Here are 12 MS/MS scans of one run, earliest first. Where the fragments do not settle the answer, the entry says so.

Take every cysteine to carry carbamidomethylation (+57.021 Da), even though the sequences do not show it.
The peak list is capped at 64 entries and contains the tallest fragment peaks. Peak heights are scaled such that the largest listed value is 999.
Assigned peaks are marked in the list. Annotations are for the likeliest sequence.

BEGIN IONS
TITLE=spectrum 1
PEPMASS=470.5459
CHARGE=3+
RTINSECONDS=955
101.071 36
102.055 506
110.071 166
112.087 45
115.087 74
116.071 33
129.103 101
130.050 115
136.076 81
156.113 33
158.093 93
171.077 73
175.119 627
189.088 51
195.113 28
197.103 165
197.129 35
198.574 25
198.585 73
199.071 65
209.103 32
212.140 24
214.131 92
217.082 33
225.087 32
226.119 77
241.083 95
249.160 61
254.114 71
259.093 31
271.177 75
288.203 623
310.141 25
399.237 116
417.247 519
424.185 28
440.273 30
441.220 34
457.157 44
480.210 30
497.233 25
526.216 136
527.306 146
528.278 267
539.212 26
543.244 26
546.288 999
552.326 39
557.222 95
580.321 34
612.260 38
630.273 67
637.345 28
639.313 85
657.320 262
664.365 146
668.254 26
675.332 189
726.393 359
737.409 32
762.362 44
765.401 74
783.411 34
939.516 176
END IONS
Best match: no peptide assigned

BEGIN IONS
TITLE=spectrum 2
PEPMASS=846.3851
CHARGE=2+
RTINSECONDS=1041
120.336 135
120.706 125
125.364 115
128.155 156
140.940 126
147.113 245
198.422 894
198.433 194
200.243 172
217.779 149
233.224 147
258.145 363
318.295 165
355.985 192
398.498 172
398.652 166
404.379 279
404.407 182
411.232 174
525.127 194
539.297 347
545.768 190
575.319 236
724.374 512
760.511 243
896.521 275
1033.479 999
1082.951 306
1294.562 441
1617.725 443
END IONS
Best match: no confident match

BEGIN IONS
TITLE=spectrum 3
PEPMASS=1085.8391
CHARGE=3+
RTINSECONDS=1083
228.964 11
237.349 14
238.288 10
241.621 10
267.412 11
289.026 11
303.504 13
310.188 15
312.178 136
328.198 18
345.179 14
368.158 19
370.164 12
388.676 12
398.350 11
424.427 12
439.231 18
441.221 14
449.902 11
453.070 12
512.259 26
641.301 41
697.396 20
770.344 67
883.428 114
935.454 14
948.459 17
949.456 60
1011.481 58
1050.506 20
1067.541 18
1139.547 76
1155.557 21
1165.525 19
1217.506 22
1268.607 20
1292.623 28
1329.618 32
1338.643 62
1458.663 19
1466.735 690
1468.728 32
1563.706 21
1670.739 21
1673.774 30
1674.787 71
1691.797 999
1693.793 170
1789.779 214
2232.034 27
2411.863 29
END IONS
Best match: no confident match

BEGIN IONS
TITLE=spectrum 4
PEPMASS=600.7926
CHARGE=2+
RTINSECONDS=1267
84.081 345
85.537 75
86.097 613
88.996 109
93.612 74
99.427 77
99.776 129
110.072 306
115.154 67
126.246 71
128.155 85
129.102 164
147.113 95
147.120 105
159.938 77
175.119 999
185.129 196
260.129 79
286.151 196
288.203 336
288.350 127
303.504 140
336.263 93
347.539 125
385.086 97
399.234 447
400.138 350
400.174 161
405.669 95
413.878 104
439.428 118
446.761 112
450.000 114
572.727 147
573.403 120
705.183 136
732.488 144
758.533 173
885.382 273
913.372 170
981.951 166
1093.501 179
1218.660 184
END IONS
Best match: unassigned

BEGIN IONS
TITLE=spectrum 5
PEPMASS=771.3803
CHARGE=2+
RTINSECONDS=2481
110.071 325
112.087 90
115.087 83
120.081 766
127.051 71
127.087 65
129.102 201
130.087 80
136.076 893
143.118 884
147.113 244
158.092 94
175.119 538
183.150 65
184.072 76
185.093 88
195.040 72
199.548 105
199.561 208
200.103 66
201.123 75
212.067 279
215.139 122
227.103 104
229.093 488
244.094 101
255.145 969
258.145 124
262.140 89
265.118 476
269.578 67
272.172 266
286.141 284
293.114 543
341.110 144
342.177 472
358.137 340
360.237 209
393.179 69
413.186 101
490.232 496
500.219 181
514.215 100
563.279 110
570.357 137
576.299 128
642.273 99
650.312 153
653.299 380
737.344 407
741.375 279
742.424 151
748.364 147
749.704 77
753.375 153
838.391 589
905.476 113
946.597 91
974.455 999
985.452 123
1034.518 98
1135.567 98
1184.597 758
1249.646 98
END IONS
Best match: none found

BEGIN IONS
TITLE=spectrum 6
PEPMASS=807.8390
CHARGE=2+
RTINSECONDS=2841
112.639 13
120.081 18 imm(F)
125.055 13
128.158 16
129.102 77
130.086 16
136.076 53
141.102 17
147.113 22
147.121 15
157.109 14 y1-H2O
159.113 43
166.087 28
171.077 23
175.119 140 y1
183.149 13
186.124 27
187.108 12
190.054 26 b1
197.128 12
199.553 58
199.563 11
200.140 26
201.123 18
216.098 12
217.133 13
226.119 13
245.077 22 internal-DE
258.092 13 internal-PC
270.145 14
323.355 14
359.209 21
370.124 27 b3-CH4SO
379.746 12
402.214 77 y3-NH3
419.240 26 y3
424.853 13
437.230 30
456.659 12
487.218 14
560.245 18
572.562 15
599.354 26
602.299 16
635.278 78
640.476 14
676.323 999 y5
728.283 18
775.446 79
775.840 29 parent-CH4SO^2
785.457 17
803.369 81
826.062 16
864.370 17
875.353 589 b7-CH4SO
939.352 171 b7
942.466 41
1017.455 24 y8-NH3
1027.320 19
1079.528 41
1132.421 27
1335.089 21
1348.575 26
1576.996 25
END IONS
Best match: [Acetyl]-M[Oxidation]DEFSRDPCPFR
Certainty: toss-up, 50%

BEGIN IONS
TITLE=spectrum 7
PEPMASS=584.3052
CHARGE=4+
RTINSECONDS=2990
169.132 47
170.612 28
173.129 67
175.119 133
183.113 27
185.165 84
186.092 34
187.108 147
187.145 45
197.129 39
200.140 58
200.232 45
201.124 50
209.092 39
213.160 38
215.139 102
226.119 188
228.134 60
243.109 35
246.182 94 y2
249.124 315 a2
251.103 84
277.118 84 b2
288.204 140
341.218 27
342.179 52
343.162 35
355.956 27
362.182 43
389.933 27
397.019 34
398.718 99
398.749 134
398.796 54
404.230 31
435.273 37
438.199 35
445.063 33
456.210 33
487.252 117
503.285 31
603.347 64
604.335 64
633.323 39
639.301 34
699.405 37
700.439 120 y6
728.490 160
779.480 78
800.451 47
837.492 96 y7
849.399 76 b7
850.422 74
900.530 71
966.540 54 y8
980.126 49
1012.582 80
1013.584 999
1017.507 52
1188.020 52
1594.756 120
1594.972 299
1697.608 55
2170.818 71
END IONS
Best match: FEDKTLDYDKLEHNLNIVK
Certainty: very likely, 90%
Precursor mass error: +0.6 ppm
Bonds covered: 6 of 18
Protein: Aconitate hydratase, mitochondrial (A0A3Q0KGR3)
Location: 31-49

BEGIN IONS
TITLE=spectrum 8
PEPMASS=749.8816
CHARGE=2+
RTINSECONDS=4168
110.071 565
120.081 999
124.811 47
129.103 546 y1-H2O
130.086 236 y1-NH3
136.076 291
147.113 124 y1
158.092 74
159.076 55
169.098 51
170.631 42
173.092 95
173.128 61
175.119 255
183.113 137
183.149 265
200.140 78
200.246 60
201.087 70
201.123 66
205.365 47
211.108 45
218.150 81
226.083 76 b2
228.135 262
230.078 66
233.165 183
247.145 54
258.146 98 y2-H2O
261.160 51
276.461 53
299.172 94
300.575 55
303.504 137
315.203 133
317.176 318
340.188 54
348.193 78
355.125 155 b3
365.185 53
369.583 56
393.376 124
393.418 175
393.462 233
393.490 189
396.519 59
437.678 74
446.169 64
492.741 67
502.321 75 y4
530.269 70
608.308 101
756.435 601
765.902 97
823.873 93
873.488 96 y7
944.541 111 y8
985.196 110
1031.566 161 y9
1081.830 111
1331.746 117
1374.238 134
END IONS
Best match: [Gln->pyro-Glu]-QNELSAEEILLEK
Certainty: very likely, 85%
Precursor mass error: -5.1 ppm
Bonds covered: 7 of 12
Protein: Large ribosomal subunit protein mL43 (A0A3Q0KE90)
Location: 175-187

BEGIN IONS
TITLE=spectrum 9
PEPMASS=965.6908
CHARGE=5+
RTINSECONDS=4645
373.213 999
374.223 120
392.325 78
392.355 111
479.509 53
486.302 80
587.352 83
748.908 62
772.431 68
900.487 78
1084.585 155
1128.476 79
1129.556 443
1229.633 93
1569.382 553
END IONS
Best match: no reliable match

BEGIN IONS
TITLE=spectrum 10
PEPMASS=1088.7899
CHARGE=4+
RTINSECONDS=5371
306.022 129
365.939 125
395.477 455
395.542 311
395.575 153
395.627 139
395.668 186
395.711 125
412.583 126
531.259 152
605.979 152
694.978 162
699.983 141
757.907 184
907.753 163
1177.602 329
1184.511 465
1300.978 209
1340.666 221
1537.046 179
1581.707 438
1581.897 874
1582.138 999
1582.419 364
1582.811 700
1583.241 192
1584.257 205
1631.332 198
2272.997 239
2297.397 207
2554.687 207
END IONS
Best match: none found

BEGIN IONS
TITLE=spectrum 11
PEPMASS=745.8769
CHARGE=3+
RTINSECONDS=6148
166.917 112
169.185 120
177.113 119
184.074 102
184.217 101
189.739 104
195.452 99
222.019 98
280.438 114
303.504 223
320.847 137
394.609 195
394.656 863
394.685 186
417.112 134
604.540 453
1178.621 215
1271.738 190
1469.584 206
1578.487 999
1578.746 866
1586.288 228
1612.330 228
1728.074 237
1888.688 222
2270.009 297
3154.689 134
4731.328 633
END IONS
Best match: no peptide assigned

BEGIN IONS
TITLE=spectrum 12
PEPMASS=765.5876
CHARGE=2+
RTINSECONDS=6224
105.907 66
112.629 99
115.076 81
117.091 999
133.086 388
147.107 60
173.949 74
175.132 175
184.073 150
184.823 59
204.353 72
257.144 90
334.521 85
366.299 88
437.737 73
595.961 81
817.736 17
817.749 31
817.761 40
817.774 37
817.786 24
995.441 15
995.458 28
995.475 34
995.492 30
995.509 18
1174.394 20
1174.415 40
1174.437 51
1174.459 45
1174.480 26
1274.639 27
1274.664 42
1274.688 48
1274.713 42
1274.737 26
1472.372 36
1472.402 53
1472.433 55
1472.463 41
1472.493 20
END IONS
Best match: none found

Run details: Taxon: Schistosoma mansoni. Sample conditions: material: esophageal fragment; time: adult, 45 days after mouse infection. Enzymatic digestion was performed using trypsin.